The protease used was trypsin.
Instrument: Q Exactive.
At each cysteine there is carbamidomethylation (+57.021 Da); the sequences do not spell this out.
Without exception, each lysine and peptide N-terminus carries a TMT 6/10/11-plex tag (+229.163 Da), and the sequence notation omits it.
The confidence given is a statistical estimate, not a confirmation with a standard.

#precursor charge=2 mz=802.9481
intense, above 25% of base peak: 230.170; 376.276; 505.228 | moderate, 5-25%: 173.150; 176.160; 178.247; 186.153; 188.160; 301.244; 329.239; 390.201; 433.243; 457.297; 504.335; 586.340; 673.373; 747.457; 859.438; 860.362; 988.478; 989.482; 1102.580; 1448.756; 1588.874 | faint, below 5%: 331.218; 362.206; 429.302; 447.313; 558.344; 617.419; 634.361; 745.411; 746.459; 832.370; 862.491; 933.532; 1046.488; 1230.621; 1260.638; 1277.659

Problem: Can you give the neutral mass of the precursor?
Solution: Take the m/z, subtract 1.00728, multiply what remains by 2, and you get 1603.882 Da.

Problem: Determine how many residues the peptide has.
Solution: It has 10 residues.

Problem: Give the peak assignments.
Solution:
376.276	y1+ +K
504.335	y2+ +Q
617.419	y3+ +L
746.459	y4+ +E
329.239	b1+ +V
457.297	b2+ +Q
586.340	b3+ +E
673.373	b4+ +S
859.438	b6+ +AD
988.478	b7+ +E
301.244	a1+
429.302	a2+
558.344	a3+
230.170	whole tag

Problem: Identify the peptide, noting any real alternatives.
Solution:
#1 VQESADELQK	secure

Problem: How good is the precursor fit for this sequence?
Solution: The theoretical m/z is 802.9484, which gives an error of -0.4 ppm.

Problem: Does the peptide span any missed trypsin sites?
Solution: Count: 0.